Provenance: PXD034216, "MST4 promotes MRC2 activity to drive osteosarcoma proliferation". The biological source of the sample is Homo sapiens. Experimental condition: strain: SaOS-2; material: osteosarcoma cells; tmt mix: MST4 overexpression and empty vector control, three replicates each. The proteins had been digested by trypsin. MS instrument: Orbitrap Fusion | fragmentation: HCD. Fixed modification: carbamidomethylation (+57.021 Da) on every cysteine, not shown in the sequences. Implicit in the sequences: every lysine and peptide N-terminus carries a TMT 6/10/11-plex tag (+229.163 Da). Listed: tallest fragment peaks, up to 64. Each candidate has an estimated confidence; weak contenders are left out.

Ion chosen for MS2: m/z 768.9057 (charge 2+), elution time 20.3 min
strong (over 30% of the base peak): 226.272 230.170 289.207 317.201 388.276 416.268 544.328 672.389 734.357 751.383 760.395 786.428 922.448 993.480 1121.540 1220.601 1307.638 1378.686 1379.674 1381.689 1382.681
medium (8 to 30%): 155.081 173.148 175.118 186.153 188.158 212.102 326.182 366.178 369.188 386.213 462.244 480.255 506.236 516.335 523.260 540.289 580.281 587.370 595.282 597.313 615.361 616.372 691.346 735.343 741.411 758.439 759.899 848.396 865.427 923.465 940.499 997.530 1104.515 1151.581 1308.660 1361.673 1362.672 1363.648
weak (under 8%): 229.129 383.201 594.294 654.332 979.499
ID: SVQAGNPGGPGPGGR
Confidence: very strong, 99%
PTMs: only the fixed ones; Chemical formula: C61[13C]4H106N21[15N]O21; Calculated mass: 1535.8007 Da; Precursor error: -2.5 ppm; Matched intensity: 65%; Backbone bonds with an ion: 11 of 14; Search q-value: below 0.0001
Interpreted peaks:
- intact tag, 230.17
- b1+, 317.20
- b6+, 786.43
- y9+, 751.38
- b3+, 544.33
- b2+, 416.27
- y12+, 993.48
- y13+, 1121.54
- y11+, 922.45
- y14+, 1220.60
- precursor-NH3++, 760.40
- y9-NH3+, 734.36
- a2+, 388.28
- a1+, 289.21
- b5+, 672.39
- b9+, 997.53
- b4+, 615.36
- y4-NH3+, 369.19
- y6-NH3+, 523.26
- y1+, 175.12
- y6+, 540.29
- b8-NH3+, 923.47
- y4+, 386.21
- int(PGGPG), 366.18
- a3+, 516.34
- int(NP), 212.10
- b14+, 1362.67
- b8+, 940.50
- y10-NH3+, 848.40
- a4+, 587.37
- y7-NH3+, 580.28
- y10+, 865.43
- precursor-H2O++, 759.90
- y13-NH3+, 1104.52
- y7+, 597.31
- b11+, 1151.58
- int(PG), 155.08
- y8+, 654.33
- b9-H2O+, 979.50